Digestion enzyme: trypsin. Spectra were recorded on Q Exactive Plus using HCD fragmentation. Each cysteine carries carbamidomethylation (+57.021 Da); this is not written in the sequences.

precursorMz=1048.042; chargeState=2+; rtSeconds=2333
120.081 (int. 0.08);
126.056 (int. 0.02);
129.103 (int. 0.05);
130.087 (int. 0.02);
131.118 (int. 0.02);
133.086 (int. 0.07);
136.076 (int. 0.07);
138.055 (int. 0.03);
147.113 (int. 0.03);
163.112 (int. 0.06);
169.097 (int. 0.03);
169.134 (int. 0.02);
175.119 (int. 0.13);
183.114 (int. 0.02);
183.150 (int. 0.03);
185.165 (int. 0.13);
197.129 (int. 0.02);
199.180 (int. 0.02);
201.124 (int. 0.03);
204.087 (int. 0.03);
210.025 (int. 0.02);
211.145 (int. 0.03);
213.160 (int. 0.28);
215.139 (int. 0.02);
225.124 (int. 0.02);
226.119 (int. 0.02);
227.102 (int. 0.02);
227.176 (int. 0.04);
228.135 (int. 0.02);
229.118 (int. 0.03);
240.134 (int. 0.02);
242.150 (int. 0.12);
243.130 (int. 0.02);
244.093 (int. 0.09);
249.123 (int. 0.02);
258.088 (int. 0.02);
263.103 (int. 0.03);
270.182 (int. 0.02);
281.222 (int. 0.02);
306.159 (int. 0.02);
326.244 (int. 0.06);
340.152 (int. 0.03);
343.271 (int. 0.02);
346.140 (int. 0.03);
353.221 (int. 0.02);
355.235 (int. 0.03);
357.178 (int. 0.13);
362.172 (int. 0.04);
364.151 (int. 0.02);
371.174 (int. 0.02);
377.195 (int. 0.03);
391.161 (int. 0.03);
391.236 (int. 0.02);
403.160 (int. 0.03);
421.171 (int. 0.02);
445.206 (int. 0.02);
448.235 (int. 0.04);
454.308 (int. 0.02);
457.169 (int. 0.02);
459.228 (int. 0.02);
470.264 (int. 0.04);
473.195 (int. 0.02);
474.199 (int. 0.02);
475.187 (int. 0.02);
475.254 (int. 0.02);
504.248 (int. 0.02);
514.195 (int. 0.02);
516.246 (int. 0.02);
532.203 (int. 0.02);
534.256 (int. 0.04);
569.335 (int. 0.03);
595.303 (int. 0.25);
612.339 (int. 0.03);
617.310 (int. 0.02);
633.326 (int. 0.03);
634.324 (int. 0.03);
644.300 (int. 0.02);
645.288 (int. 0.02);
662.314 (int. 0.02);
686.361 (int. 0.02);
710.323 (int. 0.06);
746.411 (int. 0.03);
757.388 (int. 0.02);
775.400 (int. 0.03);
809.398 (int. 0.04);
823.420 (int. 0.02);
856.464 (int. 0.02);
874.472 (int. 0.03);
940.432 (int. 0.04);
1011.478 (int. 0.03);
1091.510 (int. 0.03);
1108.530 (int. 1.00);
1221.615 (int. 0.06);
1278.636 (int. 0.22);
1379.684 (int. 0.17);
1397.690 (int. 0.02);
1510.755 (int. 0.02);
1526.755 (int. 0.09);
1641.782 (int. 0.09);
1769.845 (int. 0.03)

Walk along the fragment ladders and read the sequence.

With m/z 1048.042 and charge 2+, the precursor has a neutral mass of 2094.069 Da.

Take water plus a proton (19.018) as the start and read the y series from the C-terminus:
y1 175.119: +156.101 = R
y2 306.159: +131.040 = M
y3 377.195: +71.036 = A
y4 448.235: +71.040 = A
y5 595.303: +147.068 = F
y7 809.398: +214.095 = perhaps D + V (order unknown)
y8 940.432: +131.034 = M
y9 1011.478: +71.046 = A
y10 1108.530: +97.052 = P
y11 1221.615: +113.085 = L/I
y12 1278.636: +57.021 = G
y13 1379.684: +101.048 = T
y14 1526.755: +147.071 = F
y15 1641.782: +115.027 = D
y16 1769.845: +128.063 = Q
Mass difference, last y ion to MH+: 325.23 = an unread stretch

b ions, from the N-terminus, starting at a proton (1.007):
b2 213.160: +212.153 = perhaps L/I + V (order unknown)
b3 326.244: +113.084 = L/I
b4 454.308: +128.064 = Q
b5 569.335: +115.027 = D
b? 874.472: +305.137 = an unread stretch

These singly charged ions give only part of the sequence: <gap 212.153>LQDFTGLPAM<gap 214.095>FAAMR. I and L are not distinguished.

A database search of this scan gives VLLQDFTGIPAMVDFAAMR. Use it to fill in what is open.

212.153: VL, 212.152 by calculation
214.095: VD, 214.095 by calculation
Its calculated mass is 2094.064 Da, and the precursor gives 2094.069.

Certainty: near certain, 99%
Peak annotations: 120.081 F immonium, 169.097 int. PA, 175.119 y1, 183.150 int. IP-CO, 185.165 a2, 199.180 int. LL-CO, 211.145 int. IP, 213.160 b2, 227.176 int. LL, 242.150 int. LQ, 244.093 int. QD, 249.123 int. FT, 263.103 int. DF, 306.159 y2, 326.244 b3, 346.140 int. DFT-H2O, 355.235 int. LLQ, 357.178 int. LQD, 362.172 int. VDF, 364.151 int. DFT, 377.195 y3, 391.161 int. QDF, 421.171 int. DFTG, 448.235 y4, 454.308 b4, 470.264 int. LLQD, 504.248 int. LQDF, 569.335 b5, 595.303 y5, 809.398 y7, 856.464 b8-H2O, 874.472 b8, 940.432 y8, 1011.478 y9, 1091.510 y10-NH3, 1108.530 y10, 1221.615 y11, 1278.636 y12, 1379.684 y13, 1526.755 y14, 1641.782 y15, 1769.845 y16